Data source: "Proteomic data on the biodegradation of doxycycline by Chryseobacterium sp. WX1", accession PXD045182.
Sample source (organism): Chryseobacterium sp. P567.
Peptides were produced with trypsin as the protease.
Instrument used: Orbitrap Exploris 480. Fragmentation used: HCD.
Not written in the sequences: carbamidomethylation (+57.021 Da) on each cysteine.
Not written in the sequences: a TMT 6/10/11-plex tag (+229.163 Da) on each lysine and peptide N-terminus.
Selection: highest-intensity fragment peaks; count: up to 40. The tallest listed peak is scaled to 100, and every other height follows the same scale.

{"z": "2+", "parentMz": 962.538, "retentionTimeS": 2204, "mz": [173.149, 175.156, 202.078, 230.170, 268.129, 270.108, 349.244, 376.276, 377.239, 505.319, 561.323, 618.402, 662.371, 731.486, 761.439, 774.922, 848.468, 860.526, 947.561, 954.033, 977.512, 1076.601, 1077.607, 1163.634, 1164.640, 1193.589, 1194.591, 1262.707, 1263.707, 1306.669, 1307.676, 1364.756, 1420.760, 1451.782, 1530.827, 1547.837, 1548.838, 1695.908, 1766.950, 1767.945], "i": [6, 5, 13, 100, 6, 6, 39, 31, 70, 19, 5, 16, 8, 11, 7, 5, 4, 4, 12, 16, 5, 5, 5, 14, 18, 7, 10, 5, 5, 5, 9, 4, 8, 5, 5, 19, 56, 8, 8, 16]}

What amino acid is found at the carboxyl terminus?
It is lysine (K).

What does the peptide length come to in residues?
It contains 13 residues.

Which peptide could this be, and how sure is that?
FPSTVSESELLEK
ID confidence: 0.99

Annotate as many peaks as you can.
y1 376.276 | y2 505.319 | y3 618.402 | y4 731.486 | y5 860.526 | y6 947.561 | y7 1076.601 | y8 1163.634 | y9 1262.707 | y12 1547.837 | b1 377.239 | b3 561.323 | b4 662.371 | b5 761.439 | b6 848.468 | b7 977.512 | b9 1193.589 | b10 1306.669 | a1 349.244 | cleaved tag 230.170 | y7 iso1 1077.607 | y8 iso1 1164.640 | y9 iso1 1263.707

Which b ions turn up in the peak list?
b1, b3, b4, b5, b6, b7, b9 and b10.

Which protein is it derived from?
Bifunctional protein FolD (folD, A0AAD1DVT9, Chryseobacterium indologenes), residues 69 to 81 (shared; other genes: 1).